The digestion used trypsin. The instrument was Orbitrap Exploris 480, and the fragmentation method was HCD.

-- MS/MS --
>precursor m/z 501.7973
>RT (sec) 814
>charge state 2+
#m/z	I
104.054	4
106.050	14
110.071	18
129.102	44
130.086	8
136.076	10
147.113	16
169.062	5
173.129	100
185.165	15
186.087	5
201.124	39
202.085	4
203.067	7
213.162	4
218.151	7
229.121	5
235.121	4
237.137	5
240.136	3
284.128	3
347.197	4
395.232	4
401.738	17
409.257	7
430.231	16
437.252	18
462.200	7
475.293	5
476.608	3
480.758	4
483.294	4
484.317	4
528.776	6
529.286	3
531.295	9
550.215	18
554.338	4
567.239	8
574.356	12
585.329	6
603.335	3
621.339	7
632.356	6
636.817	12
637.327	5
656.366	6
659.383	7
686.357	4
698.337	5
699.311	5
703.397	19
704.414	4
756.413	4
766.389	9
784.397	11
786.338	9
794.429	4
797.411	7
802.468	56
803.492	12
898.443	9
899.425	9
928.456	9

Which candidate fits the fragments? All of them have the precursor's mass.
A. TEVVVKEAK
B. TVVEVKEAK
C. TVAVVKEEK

B, TVVEVKEAK. b and y ions that find a matching peak: 5 for A, 9 for B and 5 for C.

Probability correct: 0.99
Ions assigned: 129.102 is y1-18, 130.086 is y1-17, 147.113 is y1, 173.129 is a2, 201.124 is b2, 218.151 is y2, 229.121 is VE internal, 347.197 is y3, 401.738 is y7^2, 475.293 is y4, 574.356 is y5, 703.397 is y6, 802.468 is y7